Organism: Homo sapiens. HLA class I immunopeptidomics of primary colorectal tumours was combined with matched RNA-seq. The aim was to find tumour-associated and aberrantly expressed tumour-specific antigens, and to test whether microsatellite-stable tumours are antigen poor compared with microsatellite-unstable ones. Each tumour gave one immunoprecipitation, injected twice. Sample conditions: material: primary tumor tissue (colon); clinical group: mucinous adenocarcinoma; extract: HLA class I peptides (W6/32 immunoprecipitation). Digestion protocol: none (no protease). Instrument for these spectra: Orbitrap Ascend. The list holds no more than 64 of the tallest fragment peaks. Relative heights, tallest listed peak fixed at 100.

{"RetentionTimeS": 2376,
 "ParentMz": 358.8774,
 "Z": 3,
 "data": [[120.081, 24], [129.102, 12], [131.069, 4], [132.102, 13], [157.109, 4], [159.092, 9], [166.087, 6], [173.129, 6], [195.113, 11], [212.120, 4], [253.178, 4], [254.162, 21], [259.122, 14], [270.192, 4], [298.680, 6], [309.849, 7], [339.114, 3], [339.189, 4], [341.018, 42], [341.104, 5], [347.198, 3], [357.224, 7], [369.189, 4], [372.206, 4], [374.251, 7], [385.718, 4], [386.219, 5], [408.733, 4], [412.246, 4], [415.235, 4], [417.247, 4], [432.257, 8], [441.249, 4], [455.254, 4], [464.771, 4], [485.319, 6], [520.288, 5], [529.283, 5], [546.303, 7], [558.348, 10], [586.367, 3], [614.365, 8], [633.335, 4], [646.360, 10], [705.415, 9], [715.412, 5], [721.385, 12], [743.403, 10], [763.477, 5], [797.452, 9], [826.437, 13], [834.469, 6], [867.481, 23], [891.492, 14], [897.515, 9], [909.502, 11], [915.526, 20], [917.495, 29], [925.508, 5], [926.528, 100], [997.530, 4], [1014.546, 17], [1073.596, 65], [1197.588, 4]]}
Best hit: RLSKEETVL, 90%
Chemical formula: C46H83N13O16 | Mass error: +2.1 ppm | Explained intensity: 12% | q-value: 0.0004 | From protein: Dolichyl-diphosphooligosaccharide--protein glycosyltransferase subunit 2 (RPN2, P04844) | Neutral mass: 1073.610 Da | Order not fixed by the main ion series: R1-L2, T7-V8
Fragment assignments:
* 132.102 = y1
* 270.192 = b2
* 357.224 = b3
* 485.319 = b4
* 614.365 = b5
* 743.403 = b6
* 372.206 = b6 2+
* 298.680 = b5-H2O 2+
* 826.437 = b7-H2O
* 925.508 = b8-H2O
* 586.367 = a5
* 715.412 = a6